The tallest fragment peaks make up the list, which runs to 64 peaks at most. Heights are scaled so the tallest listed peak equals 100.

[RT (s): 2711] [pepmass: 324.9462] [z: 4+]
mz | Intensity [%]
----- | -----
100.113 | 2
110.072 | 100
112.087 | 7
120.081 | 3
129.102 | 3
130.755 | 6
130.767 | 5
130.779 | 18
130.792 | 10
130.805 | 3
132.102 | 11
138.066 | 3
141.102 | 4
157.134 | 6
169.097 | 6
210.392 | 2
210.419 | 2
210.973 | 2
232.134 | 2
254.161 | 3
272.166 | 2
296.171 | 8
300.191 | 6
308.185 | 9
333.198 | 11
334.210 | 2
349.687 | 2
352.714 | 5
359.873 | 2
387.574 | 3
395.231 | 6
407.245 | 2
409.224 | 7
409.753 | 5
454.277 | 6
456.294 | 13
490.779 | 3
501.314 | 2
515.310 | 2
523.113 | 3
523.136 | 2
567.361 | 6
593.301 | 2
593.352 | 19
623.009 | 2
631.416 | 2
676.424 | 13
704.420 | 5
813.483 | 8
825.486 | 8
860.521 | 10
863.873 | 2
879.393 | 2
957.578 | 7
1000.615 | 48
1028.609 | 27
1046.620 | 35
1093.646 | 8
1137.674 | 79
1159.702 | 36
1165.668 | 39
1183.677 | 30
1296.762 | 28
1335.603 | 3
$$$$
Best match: HPRLSLHRPAL
Assignment confidence: 0.99
Modified residues: none | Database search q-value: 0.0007 | Observed mass: 1295.756 Da | Order not fixed by the main ion series: P2-S5, P9-A10
Assignments: {"132.102": "y1 +L", "300.191": "y3 +PA", "456.294": "y4 +R", "593.352": "y5 +H", "1159.702": "y10", "296.171": "b5++", "704.420": "b6 +L", "352.714": "b6++", "333.198": "b8+++ +HR", "1165.668": "b10 +PA", "490.779": "b8-NH3++", "676.424": "a6", "1137.674": "a10", "1296.762": "parent", "454.277": "internal-PRLS", "567.361": "internal-PRLSL", "110.072": "imm(H)", "112.087": "imm(R-NH3)"}

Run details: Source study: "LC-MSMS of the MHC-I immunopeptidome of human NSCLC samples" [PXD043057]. The analysed material came from Homo sapiens. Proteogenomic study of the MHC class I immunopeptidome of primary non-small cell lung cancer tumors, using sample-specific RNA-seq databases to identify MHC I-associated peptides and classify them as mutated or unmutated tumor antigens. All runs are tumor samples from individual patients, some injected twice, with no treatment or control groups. A protease was not used on the sample before the peptides were measured. Note that the instrument was orbitrap.